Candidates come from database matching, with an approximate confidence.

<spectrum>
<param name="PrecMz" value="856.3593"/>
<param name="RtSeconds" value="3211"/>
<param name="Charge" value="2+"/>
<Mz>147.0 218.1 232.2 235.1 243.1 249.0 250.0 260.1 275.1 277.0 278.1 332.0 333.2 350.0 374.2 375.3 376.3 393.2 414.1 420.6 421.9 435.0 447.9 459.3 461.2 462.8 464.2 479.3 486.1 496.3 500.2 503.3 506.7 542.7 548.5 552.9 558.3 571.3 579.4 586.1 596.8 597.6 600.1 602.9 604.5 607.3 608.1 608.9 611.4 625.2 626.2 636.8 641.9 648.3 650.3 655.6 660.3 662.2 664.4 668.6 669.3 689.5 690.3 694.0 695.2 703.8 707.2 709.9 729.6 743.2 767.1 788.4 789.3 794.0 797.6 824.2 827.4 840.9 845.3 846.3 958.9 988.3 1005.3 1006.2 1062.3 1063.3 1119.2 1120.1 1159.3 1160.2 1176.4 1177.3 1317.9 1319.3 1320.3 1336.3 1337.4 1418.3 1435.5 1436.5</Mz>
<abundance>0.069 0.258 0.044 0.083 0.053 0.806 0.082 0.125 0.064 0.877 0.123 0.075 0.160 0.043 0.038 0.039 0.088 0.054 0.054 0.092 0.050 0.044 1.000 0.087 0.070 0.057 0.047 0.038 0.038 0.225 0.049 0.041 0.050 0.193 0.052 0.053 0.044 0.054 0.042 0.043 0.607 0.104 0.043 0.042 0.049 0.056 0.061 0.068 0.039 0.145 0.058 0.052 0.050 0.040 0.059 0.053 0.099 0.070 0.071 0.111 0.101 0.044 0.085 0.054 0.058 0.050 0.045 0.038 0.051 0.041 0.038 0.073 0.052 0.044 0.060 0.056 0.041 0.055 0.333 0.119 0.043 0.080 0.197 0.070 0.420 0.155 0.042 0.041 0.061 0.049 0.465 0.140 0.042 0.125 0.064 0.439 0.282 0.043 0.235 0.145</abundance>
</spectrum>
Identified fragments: 147.0 y1 +K, 218.1 y2 +A, 333.2 y3 +D, 496.3 y4 +Y, 625.2 y5 +E, 788.4 y6 +Y, 845.3 y7 +G, 1005.3 y8 +C(+57.02), 1062.3 y9 +G, 1176.4 y10 +N, 1336.3 y11 +C(+57.02), 668.6 y11++, 1435.5 y12 +V, 277.0 b2 +LY, 376.3 b3 +V, 650.3 b5 +C(+57.02)N, 707.2 b6 +G, 607.3 y5-H2O, 827.4 y7-H2O, 988.3 y8-NH3, 1319.3 y11-NH3, 690.3 b6-NH3, 249.0 a2, 626.2 y5 iso1, 846.3 y7 iso1, 1006.2 y8 iso1, 1063.3 y9 iso1, 1177.3 y10 iso1, 1320.3 y11-NH3 iso1, 1337.4 y11 iso1, 1436.5 y12 iso1
Suggested sequence: LYVC(+57.02)NGC(+57.02)GYEYDAK [99%]
Precursor mass error: +1.3 ppm
Intensity explained: 54%
Cleavages seen: 12 of 13
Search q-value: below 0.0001
Protein: Rubredoxin (HMPREF0389_01462, D6GTM4)
Position in protein: 587-600
Order taken from the database: L1-Y2

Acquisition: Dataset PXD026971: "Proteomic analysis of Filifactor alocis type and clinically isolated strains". Source organism: Filifactor alocis. Cleavage enzyme: trypsin. Spectra from Orbitrap Fusion, fragmentation method HCD. Fragment m/z values are accurate only to about 0.5.